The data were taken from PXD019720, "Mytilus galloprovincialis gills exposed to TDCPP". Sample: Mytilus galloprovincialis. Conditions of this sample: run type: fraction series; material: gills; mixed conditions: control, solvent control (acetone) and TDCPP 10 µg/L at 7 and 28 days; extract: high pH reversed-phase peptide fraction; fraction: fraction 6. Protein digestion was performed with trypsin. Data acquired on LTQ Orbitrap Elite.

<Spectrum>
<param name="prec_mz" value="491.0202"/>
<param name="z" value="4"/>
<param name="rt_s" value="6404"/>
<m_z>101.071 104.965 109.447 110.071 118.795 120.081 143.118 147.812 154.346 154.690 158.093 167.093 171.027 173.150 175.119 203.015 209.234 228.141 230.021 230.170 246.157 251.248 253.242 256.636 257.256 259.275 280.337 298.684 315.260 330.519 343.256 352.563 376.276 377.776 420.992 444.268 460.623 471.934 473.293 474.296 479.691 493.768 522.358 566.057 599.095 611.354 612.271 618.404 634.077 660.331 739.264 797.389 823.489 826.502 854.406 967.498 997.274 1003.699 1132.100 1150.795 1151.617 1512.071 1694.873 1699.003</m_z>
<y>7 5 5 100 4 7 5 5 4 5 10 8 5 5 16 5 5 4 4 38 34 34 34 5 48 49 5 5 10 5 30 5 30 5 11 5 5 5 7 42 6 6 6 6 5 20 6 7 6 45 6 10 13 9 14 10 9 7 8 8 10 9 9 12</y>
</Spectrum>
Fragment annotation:
- y_1 +R, 175.119
- y_2 +A, 246.157
- y_6, 660.331
- y_7 +H, 797.389
- y_8 +G, 854.406
- y_9 +L, 967.498
- y_11 +AL, 1151.617
- b_1 +(+229.16)-L, 343.256
- b_2 +M, 474.296
- b_3 +H, 611.354
- y_1-NH3, 158.093
- a_1, 315.260
- imm Q, 101.071
- imm H, 110.071
- cleaved tag, 230.170
Plausible peptides:
- (+229.16)-LMHQAALLGHGLEDAR, probability 0.99
Chemical formula: C82[13C]4H142N25[15N]O24S; Monoisotopic mass: 1960.0516 Da; Precursor error: +0.1 ppm; Backbone bonds with an ion: 10 of 15; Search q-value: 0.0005; Species: Mytilus galloprovincialis; Residues whose order the peaks leave open: Q4-A5, A6-L7, G11-D14